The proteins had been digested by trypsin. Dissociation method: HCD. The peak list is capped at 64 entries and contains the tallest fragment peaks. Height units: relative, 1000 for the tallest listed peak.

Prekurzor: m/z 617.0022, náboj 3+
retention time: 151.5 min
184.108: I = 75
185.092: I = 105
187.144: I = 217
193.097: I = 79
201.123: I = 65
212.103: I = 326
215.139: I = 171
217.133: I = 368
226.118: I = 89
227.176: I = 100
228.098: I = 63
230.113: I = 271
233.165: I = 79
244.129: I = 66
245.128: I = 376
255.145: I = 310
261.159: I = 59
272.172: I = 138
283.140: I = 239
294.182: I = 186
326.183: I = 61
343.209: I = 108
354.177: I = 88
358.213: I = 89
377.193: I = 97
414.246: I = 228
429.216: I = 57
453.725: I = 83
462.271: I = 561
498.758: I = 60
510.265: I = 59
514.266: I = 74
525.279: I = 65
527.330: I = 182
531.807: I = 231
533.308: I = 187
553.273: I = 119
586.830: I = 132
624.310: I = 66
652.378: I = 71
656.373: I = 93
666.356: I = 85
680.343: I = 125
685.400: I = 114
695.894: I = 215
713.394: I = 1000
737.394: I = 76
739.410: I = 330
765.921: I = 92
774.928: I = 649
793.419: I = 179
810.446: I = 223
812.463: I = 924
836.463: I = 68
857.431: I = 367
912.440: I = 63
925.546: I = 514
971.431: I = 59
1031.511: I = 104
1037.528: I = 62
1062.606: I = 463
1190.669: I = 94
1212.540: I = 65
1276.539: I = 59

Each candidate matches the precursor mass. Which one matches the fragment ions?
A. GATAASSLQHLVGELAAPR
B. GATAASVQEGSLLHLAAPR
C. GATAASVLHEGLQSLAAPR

A, sequence GATAASSLQHLVGELAAPR. Matches among the b and y ions: 18 for A, 9 for B and 9 for C.

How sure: 0.99
Fragment assignments: y2 at 272.172, y3 at 343.209, y4 at 414.246, y5 at 527.330, y6 at 656.373, y7 at 713.394, y8 at 812.463, y9 at 925.546, y10 at 1062.606, y10++ at 531.807, y11 at 1190.669, y12++ at 652.378, y13++ at 695.894, y14++ at 739.410, y15++ at 774.928, y16++ at 810.446, b3 at 230.113, b11 at 1037.528, y2-NH3 at 255.145, y3-NH3 at 326.183, y11-H2O++ at 586.830, y15-H2O++ at 765.921, b3-H2O at 212.103, b4-H2O at 283.140, b5-H2O at 354.177, b10-H2O++ at 453.725, b11-H2O++ at 510.265, internal SL at 201.123, internal ATA-H2O at 226.118, internal ATA at 244.129